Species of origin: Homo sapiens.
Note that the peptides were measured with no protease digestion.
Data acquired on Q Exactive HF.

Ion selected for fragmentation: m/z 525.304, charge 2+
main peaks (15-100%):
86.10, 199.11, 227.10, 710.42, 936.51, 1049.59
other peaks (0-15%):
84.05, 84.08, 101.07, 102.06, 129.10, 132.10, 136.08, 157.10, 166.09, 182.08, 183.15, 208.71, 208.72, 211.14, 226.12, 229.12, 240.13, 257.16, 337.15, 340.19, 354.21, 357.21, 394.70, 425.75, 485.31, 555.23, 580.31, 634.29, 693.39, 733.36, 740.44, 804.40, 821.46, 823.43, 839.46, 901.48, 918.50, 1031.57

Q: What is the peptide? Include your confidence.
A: IPEPQKPQL
How sure: high

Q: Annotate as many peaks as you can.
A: 84.05 [E-H2O immonium], 84.08 [K-NH3 immonium], 86.10 [L/I immonium], 101.07 [Q immonium], 102.06 [E immonium], 132.10 [y1], 183.15 [a2], 199.11 [internal PE-CO], 211.14 [b2], 226.12 [internal PQ], 227.10 [internal PE], 257.16 [internal QK], 340.19 [b3], 354.21 [internal PQK], 357.21 [y3], 485.31 [y4], 580.31 [internal PEPQK], 693.39 [b6], 710.42 [y6], 821.46 [y7-H2O], 839.46 [y7], 901.48 [b8-NH3], 918.50 [b8], 936.51 [y8]

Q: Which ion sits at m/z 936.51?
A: Peak m/z 936.51 -> y8: the last 8 residues (PEPQKPQL), charge 1+.